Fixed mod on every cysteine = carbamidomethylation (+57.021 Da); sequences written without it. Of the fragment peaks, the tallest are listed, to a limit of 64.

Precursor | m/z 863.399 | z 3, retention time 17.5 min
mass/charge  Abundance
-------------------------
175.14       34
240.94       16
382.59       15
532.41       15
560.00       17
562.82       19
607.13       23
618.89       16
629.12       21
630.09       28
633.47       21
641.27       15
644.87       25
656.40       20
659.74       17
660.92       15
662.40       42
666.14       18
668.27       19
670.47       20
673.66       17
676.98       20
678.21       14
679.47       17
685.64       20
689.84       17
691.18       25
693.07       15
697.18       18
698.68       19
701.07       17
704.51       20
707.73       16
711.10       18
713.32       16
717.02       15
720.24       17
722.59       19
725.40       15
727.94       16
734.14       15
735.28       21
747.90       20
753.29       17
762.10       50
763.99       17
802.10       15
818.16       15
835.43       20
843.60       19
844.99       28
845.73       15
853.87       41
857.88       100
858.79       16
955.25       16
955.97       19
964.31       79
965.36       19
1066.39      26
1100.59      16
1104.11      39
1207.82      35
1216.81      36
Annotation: y1 (175.14), y6 (662.40), b20³⁺ (691.18), b13²⁺ (704.51), b14²⁺ (762.10), b7-H2O (843.60), b16-H2O²⁺ (853.87), b18²⁺ (964.31), y10 (1066.39), b21²⁺ (1100.59), y21²⁺ (1104.11), b23²⁺ (1207.82), y23²⁺ (1216.81)
ID: RPKPERPPSTSSSDSDSDSGEVDR, strong
Mods: none
Matched intensity: 32%
Cleavages seen: 8 of 23

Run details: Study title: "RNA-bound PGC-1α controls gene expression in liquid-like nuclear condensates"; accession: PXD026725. The sample under study is from Mus musculus. Digestion: trypsin. The fragment scans are low resolution (about ±0.5 m/z).